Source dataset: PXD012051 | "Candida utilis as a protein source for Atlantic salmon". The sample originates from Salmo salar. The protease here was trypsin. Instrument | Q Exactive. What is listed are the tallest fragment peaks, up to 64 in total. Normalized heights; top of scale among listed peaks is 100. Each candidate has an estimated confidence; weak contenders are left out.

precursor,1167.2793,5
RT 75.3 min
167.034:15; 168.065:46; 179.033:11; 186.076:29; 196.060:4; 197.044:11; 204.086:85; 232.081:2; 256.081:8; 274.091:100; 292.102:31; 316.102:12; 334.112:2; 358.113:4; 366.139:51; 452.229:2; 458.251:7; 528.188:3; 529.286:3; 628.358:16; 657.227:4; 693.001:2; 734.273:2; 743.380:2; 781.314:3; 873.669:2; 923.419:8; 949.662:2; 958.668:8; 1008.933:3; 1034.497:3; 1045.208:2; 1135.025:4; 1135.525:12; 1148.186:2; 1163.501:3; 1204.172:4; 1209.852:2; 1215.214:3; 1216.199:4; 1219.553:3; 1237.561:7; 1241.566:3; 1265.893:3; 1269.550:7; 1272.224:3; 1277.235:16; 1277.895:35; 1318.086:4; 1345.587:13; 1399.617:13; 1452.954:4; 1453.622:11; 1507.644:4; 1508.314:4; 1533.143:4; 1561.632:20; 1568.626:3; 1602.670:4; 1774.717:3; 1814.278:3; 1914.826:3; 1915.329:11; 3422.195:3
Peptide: ADHKELNDEC[+57.0215]HPDPDVELAHC[+57.0215]N[+2204.7724]STVDVAPWR as its M+1 isotope 0.90
Modifications: carbamidomethylation on C10, carbamidomethylation on C21 and an N-glycan of composition HexNAc4Hex5NeuAc2 on N22
Molecular formula: C236H364N52O115S2
Bonds covered: 7 of 30
Protein match: Kininogen (LOC106584303, A0A1S3PBB7)
Protein's organism: Salmo salar
Residues the ladder does not order: A1-K4, E5-D8, E9-D13, P14-V25, P29-R31
Explained peaks:
NeuAc-H2O oxonium 274.09
HexNAc oxonium 204.09
HexHexNAc oxonium 366.14
HexNAc-2H2O oxonium 168.07
NeuAc oxonium 292.10
HexNAc-H2O oxonium 186.08
b13 1561.63
Y1+++ 1277.24
y5 628.36
Y1++ 1915.33
b8 923.42
y3 458.25
Y4+++ 1452.95
HexHexNAcNeuAc oxonium 657.23
y4 529.29
b13++ 781.31
Y2++++ 1008.93
Hex2HexNAc oxonium 528.19
y6 743.38
b4 452.23